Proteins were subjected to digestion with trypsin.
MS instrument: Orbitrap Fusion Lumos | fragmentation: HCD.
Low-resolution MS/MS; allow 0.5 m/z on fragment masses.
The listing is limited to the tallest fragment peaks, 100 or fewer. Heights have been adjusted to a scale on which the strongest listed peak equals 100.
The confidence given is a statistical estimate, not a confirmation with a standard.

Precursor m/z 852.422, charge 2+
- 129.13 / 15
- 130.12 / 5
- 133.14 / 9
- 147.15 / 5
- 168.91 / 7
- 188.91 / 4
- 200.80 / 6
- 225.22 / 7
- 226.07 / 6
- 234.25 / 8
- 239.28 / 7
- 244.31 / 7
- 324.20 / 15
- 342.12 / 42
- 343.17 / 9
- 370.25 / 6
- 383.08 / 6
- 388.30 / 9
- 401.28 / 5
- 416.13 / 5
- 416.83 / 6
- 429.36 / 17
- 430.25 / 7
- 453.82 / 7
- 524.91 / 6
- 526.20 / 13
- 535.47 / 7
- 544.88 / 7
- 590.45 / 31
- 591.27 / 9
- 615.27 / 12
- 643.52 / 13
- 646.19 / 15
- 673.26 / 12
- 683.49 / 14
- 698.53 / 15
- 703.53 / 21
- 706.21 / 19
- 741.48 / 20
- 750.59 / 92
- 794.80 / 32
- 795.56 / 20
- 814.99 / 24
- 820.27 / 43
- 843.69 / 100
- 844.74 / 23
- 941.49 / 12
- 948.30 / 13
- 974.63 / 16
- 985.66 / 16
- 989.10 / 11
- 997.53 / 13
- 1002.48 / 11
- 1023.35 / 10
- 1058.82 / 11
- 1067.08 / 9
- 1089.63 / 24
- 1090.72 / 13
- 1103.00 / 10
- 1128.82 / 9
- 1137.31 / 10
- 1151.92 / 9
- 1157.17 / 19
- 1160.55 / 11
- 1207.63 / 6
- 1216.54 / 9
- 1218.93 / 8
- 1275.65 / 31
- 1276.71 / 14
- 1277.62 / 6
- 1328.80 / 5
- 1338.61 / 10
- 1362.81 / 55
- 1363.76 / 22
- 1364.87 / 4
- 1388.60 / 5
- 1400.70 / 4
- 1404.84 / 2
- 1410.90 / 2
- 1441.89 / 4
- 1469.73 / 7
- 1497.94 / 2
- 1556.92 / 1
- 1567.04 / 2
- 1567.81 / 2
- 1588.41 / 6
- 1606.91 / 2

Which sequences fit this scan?
#1 GFHSGEDSALITTAAAR (prob. 99%)

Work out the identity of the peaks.
843.69 -> precursor-H2O^2, 750.59 -> y_15^2, 1362.81 -> y_14, 342.12 -> b_3, 590.45 -> y_6, 1275.65 -> y_13, 1089.63 -> y_11, 814.99 -> y_16-H2O^2, 1363.76 -> y_14 M+1, 703.53 -> y_7, 741.48 -> y_15-H2O^2, 429.36 -> b_4, 974.63 -> y_10, 324.20 -> b_3-H2O, 1276.71 -> y_13 M+1, 1090.72 -> y_11 M+1, 615.27 -> b_6, 591.27 -> y_6 M+1, 388.30 -> y_4, 430.25 -> b_4 M+1, 370.25 -> y_4-H2O, 401.28 -> a_4

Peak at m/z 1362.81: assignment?
For m/z 1362.81, the assignment is y_14: the last 14 residues (SGEDSALITTAAAR), charge 1+.

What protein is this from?
Dystonin (Dst, Q91ZU6), residues 7284 to 7300.

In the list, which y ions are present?
y4, y6, y7, y10, y11, y13, y14 and y15.

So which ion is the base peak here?
The peak at m/z 843.69 comes from precursor-H2O^2, that is, the whole peptide after loss of water.